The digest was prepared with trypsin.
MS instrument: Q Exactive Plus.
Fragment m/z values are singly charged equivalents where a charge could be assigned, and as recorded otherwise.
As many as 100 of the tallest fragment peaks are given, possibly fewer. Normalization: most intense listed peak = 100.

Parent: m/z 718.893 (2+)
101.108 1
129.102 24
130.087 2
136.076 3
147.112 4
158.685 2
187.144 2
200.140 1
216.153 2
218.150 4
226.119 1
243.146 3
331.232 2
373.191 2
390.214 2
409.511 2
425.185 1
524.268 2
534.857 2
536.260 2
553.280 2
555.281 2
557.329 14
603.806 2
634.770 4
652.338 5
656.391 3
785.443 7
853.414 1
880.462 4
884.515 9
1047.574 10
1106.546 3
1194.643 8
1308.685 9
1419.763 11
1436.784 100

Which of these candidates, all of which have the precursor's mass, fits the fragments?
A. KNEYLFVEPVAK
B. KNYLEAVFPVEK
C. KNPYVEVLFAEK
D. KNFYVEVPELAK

D
Matched b and y ions: 5 for A, 4 for B, 4 for C and 16 for D.

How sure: 0.99
Fragment ions:
1436.784 prec
129.102 y1-H2O
557.329 y5
1047.574 y9
884.515 y8
1308.685 y11
1194.643 y10
785.443 y7
652.338 b5
880.462 b7
147.112 y1
218.150 y2
1106.546 b9
656.391 y6
243.146 b2
136.076 immonium Y
553.280 b4
536.260 b4-NH3
130.087 y1-NH3
331.232 y3
390.214 b3
373.191 b3-NH3
425.185 NFY internal
101.108 a1
226.119 b2-NH3
200.140 y2-H2O